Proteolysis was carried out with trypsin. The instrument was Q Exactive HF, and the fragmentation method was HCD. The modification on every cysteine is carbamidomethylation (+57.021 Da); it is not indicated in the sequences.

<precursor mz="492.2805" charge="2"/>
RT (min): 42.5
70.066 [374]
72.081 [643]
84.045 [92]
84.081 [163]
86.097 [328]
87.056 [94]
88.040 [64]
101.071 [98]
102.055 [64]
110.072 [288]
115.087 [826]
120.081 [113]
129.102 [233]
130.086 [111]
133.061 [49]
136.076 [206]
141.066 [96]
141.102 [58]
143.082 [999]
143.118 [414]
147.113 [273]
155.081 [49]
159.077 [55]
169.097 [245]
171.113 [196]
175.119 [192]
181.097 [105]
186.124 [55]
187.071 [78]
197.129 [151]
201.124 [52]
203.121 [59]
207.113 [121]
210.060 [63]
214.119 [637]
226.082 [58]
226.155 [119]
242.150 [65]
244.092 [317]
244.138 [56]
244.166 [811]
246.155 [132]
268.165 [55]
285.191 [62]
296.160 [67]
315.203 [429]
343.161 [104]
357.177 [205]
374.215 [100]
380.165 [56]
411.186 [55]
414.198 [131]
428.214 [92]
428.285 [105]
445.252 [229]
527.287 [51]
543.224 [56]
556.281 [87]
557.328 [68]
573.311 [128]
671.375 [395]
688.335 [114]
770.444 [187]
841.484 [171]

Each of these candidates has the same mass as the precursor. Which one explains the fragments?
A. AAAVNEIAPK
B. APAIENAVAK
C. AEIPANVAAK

Option A: AAAVNEIAPK. Matched b and y ions: 11 for A, 2 for B and 1 for C.

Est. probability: 99%
Annotation: 70.066 imm. P, 72.081 imm. V, 84.045 imm. E-18, 84.081 imm. K-17, 86.097 imm. L/I, 87.056 imm. N, 102.055 imm. E, 115.087 a2, 129.102 y1-18, 130.086 y1-17, 141.102 AP-28 internal, 143.082 b2, 143.118 AV-28 internal, 147.113 y1, 169.097 AP internal, 171.113 AV internal, 186.124 a3, 214.119 b3, 226.082 NE-18 internal, 226.155 y2-18, 242.150 AAV internal, 244.092 NE internal, 244.166 y2, 315.203 y3, 343.161 VNE internal, 357.177 NEI internal, 414.198 AVNE internal, 428.214 NEIA internal, 428.285 y4, 556.281 b6, 557.328 y5, 671.375 y6, 770.444 y7, 841.484 y8